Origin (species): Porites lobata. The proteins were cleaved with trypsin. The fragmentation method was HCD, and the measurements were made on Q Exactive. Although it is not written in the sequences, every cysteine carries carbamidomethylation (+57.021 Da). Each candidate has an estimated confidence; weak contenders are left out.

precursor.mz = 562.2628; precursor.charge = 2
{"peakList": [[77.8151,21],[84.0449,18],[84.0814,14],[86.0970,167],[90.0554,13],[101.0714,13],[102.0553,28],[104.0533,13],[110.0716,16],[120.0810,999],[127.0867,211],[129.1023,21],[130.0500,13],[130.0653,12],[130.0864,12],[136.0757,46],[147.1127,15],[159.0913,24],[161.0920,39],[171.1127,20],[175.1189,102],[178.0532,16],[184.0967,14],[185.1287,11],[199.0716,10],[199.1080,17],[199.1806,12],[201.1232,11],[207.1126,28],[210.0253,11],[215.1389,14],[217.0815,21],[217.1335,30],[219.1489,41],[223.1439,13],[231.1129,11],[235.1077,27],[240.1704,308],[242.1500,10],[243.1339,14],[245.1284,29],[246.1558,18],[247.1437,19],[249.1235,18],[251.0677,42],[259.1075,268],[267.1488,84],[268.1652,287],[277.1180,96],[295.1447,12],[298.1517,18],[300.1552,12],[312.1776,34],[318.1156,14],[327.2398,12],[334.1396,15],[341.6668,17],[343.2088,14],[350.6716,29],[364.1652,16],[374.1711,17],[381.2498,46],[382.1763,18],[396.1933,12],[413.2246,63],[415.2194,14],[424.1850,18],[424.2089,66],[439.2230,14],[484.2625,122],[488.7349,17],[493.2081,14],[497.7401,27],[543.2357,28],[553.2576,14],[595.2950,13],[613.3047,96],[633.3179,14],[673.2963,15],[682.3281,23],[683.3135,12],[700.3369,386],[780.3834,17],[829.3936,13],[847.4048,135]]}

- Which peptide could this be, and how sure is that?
  (+42.01)-SFFSEATHR
Certainty: very high, 99%

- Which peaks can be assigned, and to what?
  imm(F) 120.08 | y6 700.34 | b2-H2O 259.11 | y7 847.40 | y4 484.26 | y1 175.12 | b2 277.12 | y5 613.30 | internal FF-CO 267.15 | y7++ 424.21 | y3 413.22 | y2 312.18 | y6++ 350.67 | internal FS-CO 207.11 | a1 102.06 | y8++ 497.74 | internal FS 235.11 | y6-H2O 682.33 | internal SE 217.08 | imm(E-H2O) 84.04 | y5-H2O++ 298.15 | a2 249.12 | b3 424.19 | internal FFS 382.18 | y8-H2O++ 488.73 | y6-H2O++ 341.67 | internal FFS-H2O 364.17 | imm(H) 110.07 | b4-H2O 493.21 | precursor-H2O++ 553.26 | b1 130.05 | y7-H2O 829.39 | y5-H2O 595.30 | internal FF 295.14 | y6-NH3 683.31 | a3 396.19 | internal SE-H2O 199.07

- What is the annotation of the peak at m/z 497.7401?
  mz=497.7401; ion=y8++; description=the last 8 residues (FFSEATHR), charge 2+